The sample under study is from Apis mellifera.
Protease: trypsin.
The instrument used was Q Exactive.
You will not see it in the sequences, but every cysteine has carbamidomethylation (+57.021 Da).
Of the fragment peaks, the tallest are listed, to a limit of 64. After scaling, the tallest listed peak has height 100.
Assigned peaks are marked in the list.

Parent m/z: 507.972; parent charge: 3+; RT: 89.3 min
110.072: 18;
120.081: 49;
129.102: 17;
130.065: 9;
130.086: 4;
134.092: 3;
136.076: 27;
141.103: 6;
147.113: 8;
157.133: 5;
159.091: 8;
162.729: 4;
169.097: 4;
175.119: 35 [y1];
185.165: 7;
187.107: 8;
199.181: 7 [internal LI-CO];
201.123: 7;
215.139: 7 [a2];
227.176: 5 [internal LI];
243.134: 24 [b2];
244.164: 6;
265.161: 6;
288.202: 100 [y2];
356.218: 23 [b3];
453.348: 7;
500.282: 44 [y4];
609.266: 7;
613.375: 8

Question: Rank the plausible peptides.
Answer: LELIAQQLIPDIR
Match confidence: 99%

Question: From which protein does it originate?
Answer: V-type proton ATPase subunit E (LOC552720, A0A7M7R8S2), residues 200 to 212.

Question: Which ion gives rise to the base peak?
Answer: m/z 288.202 = y2; the last 2 residues (IR), charge 1+.